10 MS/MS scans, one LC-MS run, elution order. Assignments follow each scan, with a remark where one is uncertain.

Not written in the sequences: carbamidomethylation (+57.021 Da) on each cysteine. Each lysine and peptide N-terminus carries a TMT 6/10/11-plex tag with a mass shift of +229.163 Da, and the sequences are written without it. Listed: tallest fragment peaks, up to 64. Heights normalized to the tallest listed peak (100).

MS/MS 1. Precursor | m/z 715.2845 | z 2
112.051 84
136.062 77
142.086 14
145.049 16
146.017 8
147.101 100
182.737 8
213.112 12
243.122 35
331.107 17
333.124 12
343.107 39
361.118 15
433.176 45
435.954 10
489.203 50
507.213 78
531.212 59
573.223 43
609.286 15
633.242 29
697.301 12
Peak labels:
m/z 633.242: y5+
Call: ET[Phospho]EQAY[Phospho]GSR
How sure: doubtful, 30%
Alternatives: ET[Phospho]EQAYGS[Phospho]R - doubtful, 25%; something unlisted - tentative, 45%

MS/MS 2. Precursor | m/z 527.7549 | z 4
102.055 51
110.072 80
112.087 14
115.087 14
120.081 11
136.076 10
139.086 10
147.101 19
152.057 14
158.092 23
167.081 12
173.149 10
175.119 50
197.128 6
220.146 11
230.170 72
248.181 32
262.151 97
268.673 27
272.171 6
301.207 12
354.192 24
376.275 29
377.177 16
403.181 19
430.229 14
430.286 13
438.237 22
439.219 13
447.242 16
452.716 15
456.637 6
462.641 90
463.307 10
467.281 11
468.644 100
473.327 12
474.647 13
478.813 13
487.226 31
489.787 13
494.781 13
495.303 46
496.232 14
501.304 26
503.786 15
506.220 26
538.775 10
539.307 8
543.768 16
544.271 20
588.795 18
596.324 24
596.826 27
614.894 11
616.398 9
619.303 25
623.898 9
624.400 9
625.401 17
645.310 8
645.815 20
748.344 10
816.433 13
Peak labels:
m/z 262.151: y2+
m/z 110.072: immonium H
m/z 230.170: cleaved tag
m/z 102.055: immonium E
m/z 175.119: y1+
m/z 487.226: b6-H2O++
m/z 596.826: b9-H3PO4++ 13C
m/z 506.220: y4+
m/z 619.303: y5+
m/z 354.192: b4-H3PO4++
m/z 596.324: b9-H3PO4++
m/z 158.092: y1-NH3+
m/z 544.271: b7-H2O++ 13C
m/z 403.181: b4++
m/z 543.768: b7-H2O++
m/z 447.242: b6-H3PO4++
m/z 377.177: y3+
m/z 452.716: b5++
m/z 503.786: b7-H3PO4++
m/z 496.232: b6++
m/z 112.087: immonium R-NH3
m/z 748.344: y6+
m/z 645.310: b9++
m/z 539.307: b8-H3PO4++
Call: RHS[Phospho]DVSLANAELEDSR
How sure: confident, 99%

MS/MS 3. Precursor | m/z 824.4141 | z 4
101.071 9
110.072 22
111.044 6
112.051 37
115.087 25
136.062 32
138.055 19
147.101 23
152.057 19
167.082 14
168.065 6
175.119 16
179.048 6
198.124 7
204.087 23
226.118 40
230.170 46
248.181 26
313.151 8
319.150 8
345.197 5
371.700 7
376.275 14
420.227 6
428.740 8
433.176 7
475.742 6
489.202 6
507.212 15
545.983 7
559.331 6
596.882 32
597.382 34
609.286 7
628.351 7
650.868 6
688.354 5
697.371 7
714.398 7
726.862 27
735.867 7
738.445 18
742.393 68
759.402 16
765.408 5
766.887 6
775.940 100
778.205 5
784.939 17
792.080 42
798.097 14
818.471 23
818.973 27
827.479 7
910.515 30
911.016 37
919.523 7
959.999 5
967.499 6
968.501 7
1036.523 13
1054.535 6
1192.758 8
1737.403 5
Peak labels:
m/z 742.393: b5-H3PO4+
m/z 230.170: cleaved tag
m/z 911.016: y12-H3PO4++ 13C
m/z 597.382: y6++ 13C
m/z 596.882: y6++
m/z 910.515: y12-H3PO4++
m/z 818.973: y10-NH3++
m/z 818.471: y10-H2O++
m/z 110.072: immonium H
m/z 738.445: y4+
m/z 376.275: y1+
m/z 101.071: immonium Q
m/z 313.151: int. PQS
m/z 1192.758: y6+
m/z 968.501: b7-H3PO4+ 13C
m/z 628.351: b4-H3PO4+
m/z 827.479: y10++
m/z 967.499: b7-H3PO4+
m/z 559.331: b3+
m/z 1054.535: b8-H3PO4+
m/z 345.197: b1+
Call: DTLS[Phospho]NPQSPQPS[Phospho]PYNSPKPQHK
How sure: tentative, 60%
Alternatives: DTLS[Phospho]NPQSPQPSPYNS[Phospho]PKPQHK - doubtful, 35%; DTLS[Phospho]NPQS[Phospho]PQPSPYNSPKPQHK - doubtful, 5%

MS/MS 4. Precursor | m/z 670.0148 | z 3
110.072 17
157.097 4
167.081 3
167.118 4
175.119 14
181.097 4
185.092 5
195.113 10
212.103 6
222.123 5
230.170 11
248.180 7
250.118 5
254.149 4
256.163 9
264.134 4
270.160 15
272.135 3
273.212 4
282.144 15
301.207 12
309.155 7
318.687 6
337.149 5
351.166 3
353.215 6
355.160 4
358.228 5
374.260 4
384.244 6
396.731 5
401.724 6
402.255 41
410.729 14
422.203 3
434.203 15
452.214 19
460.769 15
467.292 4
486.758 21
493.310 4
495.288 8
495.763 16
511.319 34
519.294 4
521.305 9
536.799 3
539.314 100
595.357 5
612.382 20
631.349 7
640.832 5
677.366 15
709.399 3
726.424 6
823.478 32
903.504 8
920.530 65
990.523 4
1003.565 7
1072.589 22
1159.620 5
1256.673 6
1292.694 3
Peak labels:
m/z 539.314: b3+
m/z 920.530: y8+
m/z 402.255: b2+
m/z 511.319: a3+
m/z 823.478: y7+
m/z 612.382: y5+
m/z 110.072: immonium H
m/z 495.763: b8-H3PO4++
m/z 460.769: y8++
m/z 270.160: b3++
m/z 282.144: int. PPS
m/z 410.729: b6++
m/z 175.119: y1+
m/z 301.207: b1+
m/z 230.170: cleaved tag
m/z 195.113: int. PP
m/z 521.305: b3-H2O+
m/z 903.504: y8-NH3+
m/z 1003.565: y9-H3PO4+
m/z 309.155: int. PPN
m/z 401.724: b6-H2O++
m/z 318.687: b4++
m/z 726.424: y6+
m/z 212.103: int. PN
m/z 384.244: b2-H2O+
m/z 185.092: int. PS
m/z 595.357: y5-NH3+
m/z 157.097: int. PS-CO
m/z 264.134: int. PPS-H2O
m/z 167.118: int. PP-CO
m/z 374.260: a2+
m/z 273.212: a1+
m/z 990.523: b8-H3PO4+
m/z 519.294: int. PPNPL
m/z 272.135: y2-NH3+
m/z 709.399: y6-NH3+
m/z 167.081: int. PS-H2O
Call: ATHPPSST[Phospho]PPNPLLNR
How sure: leaning, 75%
Alternatives: ATHPPS[Phospho]STPPNPLLNR - doubtful, 15%; ATHPPSS[Phospho]TPPNPLLNR - doubtful, 10%

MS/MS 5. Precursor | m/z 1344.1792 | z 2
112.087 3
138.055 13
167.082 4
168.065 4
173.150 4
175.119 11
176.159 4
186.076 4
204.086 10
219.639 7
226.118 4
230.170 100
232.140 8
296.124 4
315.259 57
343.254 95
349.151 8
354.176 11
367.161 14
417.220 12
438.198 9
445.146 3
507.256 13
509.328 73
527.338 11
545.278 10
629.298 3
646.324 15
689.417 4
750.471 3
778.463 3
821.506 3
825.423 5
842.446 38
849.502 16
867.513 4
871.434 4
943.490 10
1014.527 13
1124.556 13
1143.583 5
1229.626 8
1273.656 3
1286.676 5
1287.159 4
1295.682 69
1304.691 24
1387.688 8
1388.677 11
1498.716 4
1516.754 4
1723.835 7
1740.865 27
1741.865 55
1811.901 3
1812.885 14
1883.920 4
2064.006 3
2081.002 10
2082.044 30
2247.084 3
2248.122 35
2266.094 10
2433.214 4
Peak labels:
m/z 230.170: cleaved tag
m/z 343.254: b1+
m/z 509.328: b3-H3PO4+
m/z 315.259: a1+
m/z 1741.865: y17+ 13C
m/z 842.446: y8+
m/z 1740.865: y17+
m/z 849.502: b7-H3PO4+
m/z 646.324: y6+
m/z 1014.527: y10+
m/z 417.220: y4+
m/z 354.176: int. PQQ
m/z 175.119: y1+
m/z 545.278: y5+
m/z 2081.002: y21+
m/z 943.490: y9+
m/z 232.140: y2+
m/z 1387.688: b11+
m/z 1229.626: y12+
m/z 1723.835: y17-NH3+
m/z 825.423: y8-NH3+
m/z 226.118: int. PQ
m/z 1498.716: y15-NH3+
m/z 2247.084: y23-H3PO4+
m/z 778.463: b6-H3PO4+
m/z 1811.901: y18+
m/z 2064.006: y21-NH3+
m/z 112.087: immonium R-NH3
m/z 629.298: y6-NH3+
Call: LPS[Phospho]PTAAPQQSASQATPVTQGQGR
How sure: fairly confident, 95%
Alternatives: LPSPT[Phospho]AAPQQSASQATPVTQGQGR - doubtful, 5%

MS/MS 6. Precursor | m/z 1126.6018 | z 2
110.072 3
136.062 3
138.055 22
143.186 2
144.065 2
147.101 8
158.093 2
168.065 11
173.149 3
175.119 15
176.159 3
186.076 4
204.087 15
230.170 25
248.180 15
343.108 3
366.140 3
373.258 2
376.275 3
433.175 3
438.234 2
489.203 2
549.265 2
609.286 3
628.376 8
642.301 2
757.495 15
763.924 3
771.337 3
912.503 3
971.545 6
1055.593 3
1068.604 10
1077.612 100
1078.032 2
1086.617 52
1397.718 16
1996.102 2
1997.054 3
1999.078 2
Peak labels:
m/z 1077.612: precursor-H3PO4++
m/z 230.170: cleaved tag
m/z 1397.718: y13+
m/z 175.119: y1+
m/z 757.495: b3-H3PO4+
m/z 628.376: y6+
m/z 971.545: y9+
m/z 763.924: b10-H3PO4++
m/z 912.503: y15-H3PO4++
m/z 158.093: y1-NH3+
m/z 373.258: y3+
Call: TKS[Phospho]PAEEELTPSAVVR
How sure: fairly confident, 90%

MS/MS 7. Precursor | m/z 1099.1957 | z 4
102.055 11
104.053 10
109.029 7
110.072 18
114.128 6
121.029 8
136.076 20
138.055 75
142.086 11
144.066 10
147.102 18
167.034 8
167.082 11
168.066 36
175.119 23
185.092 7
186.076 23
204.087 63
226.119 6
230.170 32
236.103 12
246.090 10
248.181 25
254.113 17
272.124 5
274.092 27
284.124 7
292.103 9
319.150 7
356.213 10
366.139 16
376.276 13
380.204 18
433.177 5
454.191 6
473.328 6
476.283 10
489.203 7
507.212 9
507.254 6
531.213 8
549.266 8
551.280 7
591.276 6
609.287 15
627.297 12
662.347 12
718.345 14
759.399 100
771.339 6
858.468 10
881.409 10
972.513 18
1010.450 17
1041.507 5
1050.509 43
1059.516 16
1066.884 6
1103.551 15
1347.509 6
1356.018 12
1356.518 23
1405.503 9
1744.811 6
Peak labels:
m/z 759.399: y7+
m/z 230.170: cleaved tag
m/z 175.119: y1+
m/z 136.076: immonium Y
m/z 972.513: y9+
m/z 110.072: immonium H
m/z 380.204: y7++
m/z 1010.450: b6+
m/z 1103.551: y10+
m/z 718.345: b4+
m/z 662.347: y6+
m/z 102.055: immonium E
m/z 476.283: y4+
m/z 881.409: b5+
m/z 104.053: immonium M
m/z 858.468: y8+
m/z 284.124: int. GEP
Call: EETEYEYSGSEEEDDSHGEEGEPS[Phospho]S[Phospho]IMNVPGESTLR
How sure: doubtful, 10%
Alternatives: EETEYEYS[Phospho]GSEEEDDSHGEEGEPSS[Phospho]IMNVPGESTLR - doubtful, 10%; EETEYEYS[Phospho]GSEEEDDSHGEEGEPS[Phospho]SIMNVPGESTLR - doubtful, 10%; EETEYEYS[Phospho]GSEEEDDS[Phospho]HGEEGEPSSIMNVPGESTLR - doubtful, 5%; something unlisted - leaning, 65%

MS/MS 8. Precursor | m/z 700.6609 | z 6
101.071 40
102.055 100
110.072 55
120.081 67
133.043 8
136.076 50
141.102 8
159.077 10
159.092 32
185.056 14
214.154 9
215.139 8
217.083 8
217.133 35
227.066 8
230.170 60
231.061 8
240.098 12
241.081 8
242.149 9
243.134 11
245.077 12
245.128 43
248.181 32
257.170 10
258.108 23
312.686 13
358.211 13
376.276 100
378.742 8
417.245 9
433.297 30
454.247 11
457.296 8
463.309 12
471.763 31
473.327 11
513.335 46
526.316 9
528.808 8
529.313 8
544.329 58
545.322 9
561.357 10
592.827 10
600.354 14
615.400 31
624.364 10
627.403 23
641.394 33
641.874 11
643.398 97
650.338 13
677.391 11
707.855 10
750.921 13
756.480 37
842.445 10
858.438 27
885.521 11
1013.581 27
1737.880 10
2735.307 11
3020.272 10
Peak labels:
m/z 102.055: immonium E
m/z 376.276: y1+
m/z 643.398: b5+
m/z 120.081: immonium F
m/z 230.170: cleaved tag
m/z 544.329: b4+
m/z 110.072: immonium H
m/z 513.335: y2+
m/z 245.128: int. PF
m/z 101.071: immonium Q
m/z 756.480: b6+
m/z 217.133: int. PF-CO
m/z 641.394: y3+
m/z 615.400: a5+
m/z 471.763: y6++
m/z 1013.581: b8+
m/z 258.108: int. EQ
m/z 650.338: y9++
m/z 358.211: int. IPF
m/z 312.686: y3-NH3++
m/z 245.077: int. ED
m/z 240.098: int. EQ-H2O
m/z 885.521: b7+
m/z 243.134: int. LE
m/z 592.827: y8++
m/z 624.364: y3-NH3+
m/z 257.170: y2++
m/z 707.855: y10++
m/z 526.316: b4-H2O+
m/z 214.154: int. QI-CO
m/z 242.149: int. QI
m/z 133.043: immonium C(cam)
m/z 217.083: int. ED-CO
m/z 227.066: int. ED-H2O
m/z 457.296: b3+
m/z 231.061: int. DD
m/z 215.139: int. LE-CO
Call: LGGSVLEQIPFLQNCEDEDS[Phospho]DEDDELDSVQHK
How sure: fairly confident, 90%

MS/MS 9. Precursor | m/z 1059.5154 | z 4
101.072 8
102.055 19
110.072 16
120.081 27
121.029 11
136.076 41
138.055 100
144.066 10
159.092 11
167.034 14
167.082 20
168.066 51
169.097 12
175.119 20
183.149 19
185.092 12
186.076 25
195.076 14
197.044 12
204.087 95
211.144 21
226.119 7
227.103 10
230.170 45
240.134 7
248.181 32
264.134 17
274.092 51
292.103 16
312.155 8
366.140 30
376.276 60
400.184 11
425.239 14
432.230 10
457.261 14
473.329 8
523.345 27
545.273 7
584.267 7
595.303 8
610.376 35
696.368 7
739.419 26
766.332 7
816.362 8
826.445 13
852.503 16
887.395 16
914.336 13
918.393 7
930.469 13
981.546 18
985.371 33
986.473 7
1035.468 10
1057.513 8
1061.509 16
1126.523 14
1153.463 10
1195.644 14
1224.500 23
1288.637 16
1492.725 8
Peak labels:
m/z 376.276: y1+
m/z 230.170: cleaved tag
m/z 610.376: y3+
m/z 985.371: b7+
m/z 120.081: immonium F
m/z 523.345: y2+
m/z 739.419: y4+
m/z 1224.500: b10+
m/z 102.055: immonium E
m/z 981.546: y6+
m/z 852.503: y5+
m/z 887.395: b7-H3PO4+
m/z 425.239: int. PLVD
m/z 1126.523: b10-H3PO4+
m/z 1195.644: y8+
m/z 914.336: b6+
m/z 400.184: int. PSTN
m/z 432.230: b2+
m/z 1153.463: b9+
m/z 816.362: b6-H3PO4+
m/z 584.267: int. PSPSTN
m/z 240.134: int. AAP
Call: SDS[Phospho]DEAAPAAPS[Phospho]PPPSPLAPSPSTNPLVDVELESFK
How sure: tentative, 40%
Alternatives: SDS[Phospho]DEAAPAAPSPPPS[Phospho]PLAPSPSTNPLVDVELESFK - doubtful, 25%; SDS[Phospho]DEAAPAAPSPPPSPLAPS[Phospho]PSTNPLVDVELESFK - doubtful, 20%

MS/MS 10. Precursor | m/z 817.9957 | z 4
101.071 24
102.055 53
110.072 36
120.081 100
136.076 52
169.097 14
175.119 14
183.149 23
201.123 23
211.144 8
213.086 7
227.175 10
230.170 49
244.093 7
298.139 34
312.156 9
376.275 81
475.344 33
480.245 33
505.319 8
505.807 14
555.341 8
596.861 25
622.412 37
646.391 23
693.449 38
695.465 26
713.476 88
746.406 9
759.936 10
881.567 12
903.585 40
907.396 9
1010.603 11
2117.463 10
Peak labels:
m/z 120.081: immonium F
m/z 713.476: b5+
m/z 376.275: y1+
m/z 102.055: immonium E
m/z 230.170: cleaved tag
m/z 903.585: y6+
m/z 693.449: y4+
m/z 622.412: y3+
m/z 298.139: int. PAE
m/z 475.344: y2+
m/z 695.465: b5-H2O+
m/z 183.149: int. PI-CO
m/z 201.123: int. VT
m/z 169.097: int. PA
m/z 881.567: b7+
m/z 1010.603: b8+
m/z 227.175: int. IL
m/z 211.144: int. PI
Call: VVVSVPAEVTVILLDIEGTTTPIAFVK
How sure: fairly confident, 90%

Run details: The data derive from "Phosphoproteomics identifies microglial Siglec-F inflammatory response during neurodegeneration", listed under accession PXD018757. Source organism: Mus musculus. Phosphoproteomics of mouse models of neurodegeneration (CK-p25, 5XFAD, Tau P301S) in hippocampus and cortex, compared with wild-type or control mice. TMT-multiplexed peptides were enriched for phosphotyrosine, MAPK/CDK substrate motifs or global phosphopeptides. Conditions of this sample: method: TMT labelled, phosphopeptide enrichment, LC-MS/MS. The peptides come from proteins digested with trypsin. Method used for fragmentation: HCD.